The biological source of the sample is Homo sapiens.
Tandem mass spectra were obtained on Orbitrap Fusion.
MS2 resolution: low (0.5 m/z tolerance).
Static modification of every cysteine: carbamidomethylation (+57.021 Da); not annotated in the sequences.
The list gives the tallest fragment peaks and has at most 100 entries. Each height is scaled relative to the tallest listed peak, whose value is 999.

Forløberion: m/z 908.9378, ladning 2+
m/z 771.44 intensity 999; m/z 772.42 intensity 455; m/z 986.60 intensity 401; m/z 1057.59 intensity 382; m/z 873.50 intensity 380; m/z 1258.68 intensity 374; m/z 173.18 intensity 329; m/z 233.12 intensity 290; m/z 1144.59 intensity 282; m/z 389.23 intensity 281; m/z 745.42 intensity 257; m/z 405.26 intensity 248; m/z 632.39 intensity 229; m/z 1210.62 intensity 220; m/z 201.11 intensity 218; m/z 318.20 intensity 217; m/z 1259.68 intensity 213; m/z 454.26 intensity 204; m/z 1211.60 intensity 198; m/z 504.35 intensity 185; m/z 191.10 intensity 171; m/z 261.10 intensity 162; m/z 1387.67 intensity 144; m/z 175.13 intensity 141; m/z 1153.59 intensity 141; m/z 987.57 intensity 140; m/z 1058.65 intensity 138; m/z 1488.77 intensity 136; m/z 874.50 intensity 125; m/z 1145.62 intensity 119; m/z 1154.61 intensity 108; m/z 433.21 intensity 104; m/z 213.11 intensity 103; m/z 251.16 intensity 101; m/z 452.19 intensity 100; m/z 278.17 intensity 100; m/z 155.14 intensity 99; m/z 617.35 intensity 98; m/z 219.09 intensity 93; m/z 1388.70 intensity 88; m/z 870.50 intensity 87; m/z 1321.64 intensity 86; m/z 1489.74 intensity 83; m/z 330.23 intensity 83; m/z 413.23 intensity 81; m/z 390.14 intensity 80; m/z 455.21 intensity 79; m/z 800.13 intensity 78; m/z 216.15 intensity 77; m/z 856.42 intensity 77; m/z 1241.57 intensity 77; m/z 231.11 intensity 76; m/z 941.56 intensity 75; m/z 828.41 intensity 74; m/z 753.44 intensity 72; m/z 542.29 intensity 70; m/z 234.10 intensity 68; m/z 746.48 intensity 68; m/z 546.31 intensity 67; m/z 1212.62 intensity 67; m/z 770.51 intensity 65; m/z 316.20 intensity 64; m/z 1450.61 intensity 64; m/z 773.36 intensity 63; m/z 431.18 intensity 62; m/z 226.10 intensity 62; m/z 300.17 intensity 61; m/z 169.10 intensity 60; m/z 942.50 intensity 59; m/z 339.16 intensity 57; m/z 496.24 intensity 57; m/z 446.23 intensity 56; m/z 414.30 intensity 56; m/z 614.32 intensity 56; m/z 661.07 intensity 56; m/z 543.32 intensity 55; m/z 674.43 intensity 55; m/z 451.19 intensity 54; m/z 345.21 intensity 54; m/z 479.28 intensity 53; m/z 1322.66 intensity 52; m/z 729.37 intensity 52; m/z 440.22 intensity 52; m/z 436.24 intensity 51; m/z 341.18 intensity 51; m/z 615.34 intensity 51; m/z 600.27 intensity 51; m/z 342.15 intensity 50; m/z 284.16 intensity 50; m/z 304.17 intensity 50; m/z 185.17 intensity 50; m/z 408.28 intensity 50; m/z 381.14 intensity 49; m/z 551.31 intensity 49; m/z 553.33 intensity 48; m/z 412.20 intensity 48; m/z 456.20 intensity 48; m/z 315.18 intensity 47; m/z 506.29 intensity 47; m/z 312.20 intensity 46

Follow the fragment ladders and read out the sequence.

For precursor m/z 908.9378 and charge 2+: neutral mass 1815.861 Da.

y series, C-terminal end first, starting from the mass of water plus a proton (19.018):
y(n) 155.14: +136.12 = residues left unassigned
y(n) 318.20: +163.06 = Y
y(n) 433.21: +115.01 = D
y(n) 546.31: +113.10 = L/I
y(n) 617.35: +71.04 = A
y(n) 674.43: +57.08 = G
y(n) 771.44: +97.01 = P
y(n) 870.50: +99.06 = V
y(n) 941.56: +71.06 = A
y(n) 1153.59: +212.03 = tentatively D + P, or L/I + V, order unknown
y(n) 1210.62: +57.03 = G
From the last y ion up to MH+: 606.25 = residues left unassigned

b-ion series, N-terminus onward, starting at 1.007 (a proton):
b2 219.09: +218.08 = tentatively A + F, or A + M(+15.99), or M + S, order unknown
b3 316.20: +97.11 = P
b4 479.28: +163.08 = Y

Across the two ladders, b 479.28 to the complement of y 1210.62: 127.98 = K/Q

Sequence with mass gaps: [gap 218.08]PY(K/Q)G[gap 212.03]AVPGALDY[gap 136.12]. Read L as L or I.

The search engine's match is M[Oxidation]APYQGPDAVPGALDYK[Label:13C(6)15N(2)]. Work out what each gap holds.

- M[Oxidation]A: calculated 218.073, observed 218.08
- PD: calculated 212.080, observed 212.03
- K[Label:13C(6)15N(2)]: calculated 136.109, observed 136.12
Its calculated mass is 1815.859 Da, and the precursor gives 1815.861.

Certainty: confident
Explained peaks: 155.14 y1, 318.20 y2, 433.21 y3, 546.31 y4, 617.35 y5, 674.43 y6, 771.44 y7, 870.50 y8, 941.56 y9, 1153.59 y11, 1210.62 y12, 800.13 y15++, 219.09 b2, 316.20 b3, 479.28 b4, 300.17 y2-H2O, 600.27 y5-NH3, 753.44 y7-H2O, 1321.64 y13-NH3, 201.11 b2-H2O, 191.10 a2, 451.19 a4, 772.42 y7 M+1, 1154.61 y11 M+1, 1211.60 y12 M+1, 1322.66 y13-NH3 M+1